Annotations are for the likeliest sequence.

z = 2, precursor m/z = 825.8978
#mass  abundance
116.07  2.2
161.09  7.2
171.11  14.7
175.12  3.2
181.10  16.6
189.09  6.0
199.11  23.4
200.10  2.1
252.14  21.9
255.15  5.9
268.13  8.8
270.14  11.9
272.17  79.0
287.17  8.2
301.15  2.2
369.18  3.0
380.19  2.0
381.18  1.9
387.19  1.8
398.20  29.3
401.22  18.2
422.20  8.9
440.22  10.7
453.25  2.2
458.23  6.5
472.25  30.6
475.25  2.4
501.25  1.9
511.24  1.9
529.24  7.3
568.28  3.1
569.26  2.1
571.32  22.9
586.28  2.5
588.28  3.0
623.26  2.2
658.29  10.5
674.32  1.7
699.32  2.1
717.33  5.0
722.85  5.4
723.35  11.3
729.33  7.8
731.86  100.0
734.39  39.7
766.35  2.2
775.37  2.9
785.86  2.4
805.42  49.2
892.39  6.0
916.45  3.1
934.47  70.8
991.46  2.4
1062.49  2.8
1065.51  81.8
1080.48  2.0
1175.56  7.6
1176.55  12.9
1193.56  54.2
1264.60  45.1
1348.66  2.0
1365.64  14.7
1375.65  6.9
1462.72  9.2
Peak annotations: y1 +R at 175.12; y2 +P at 272.17; y3 +E at 401.22; y4 +A at 472.25; y5 +V at 571.32; y6 +Y at 734.39; y7 +A at 805.42; y8 +E at 934.47; y9 +M at 1065.51; y10 +Q at 1193.56; y11 +A at 1264.60; y12 +T at 1365.64; y13++ +P at 731.86; y14++ +S at 775.37; b2 +TS at 189.09; b4 +PT at 387.19; b5 +A at 458.23; b6 +Q at 586.28; b7 +M at 717.33; b10 +EAY at 1080.48; y2-NH3 at 255.15; y8-H2O at 916.45; y10-H2O at 1175.56; y10-NH3 at 1176.55; y10-H2O++ at 588.28; y12-H2O++ at 674.32; y13-H2O++ at 722.85; b3-H2O at 268.13; b4-H2O at 369.18; b5-H2O at 440.22; b6-H2O at 568.28; b6-NH3 at 569.26; b7-H2O at 699.32; a2 at 161.09; VA internal at 171.11; PT-H2O internal at 181.10; PT internal at 199.11; AQ internal at 200.10; PTA-H2O internal at 252.14; PTA internal at 270.14; TAQ internal at 301.15; PTAQ internal at 398.20; PTAQM internal at 529.24; PTAQME internal at 658.29
Shortlist:
#1 TSPTAQMEAYVAEPR (prob. 99%)
Modifications: none
Formula: C70H111N19O25S
Theoretical neutral mass: 1649.7719 Da
Precursor mass error: +5.5 ppm
Explained intensity: 91%
Source protein: NHS-like protein 2 (NHSL2, Q5HYW2)
Organism: Homo sapiens
Order not fixed by the main ion series: none

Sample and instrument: The specimen is from Homo sapiens. Fragmentation used: HCD.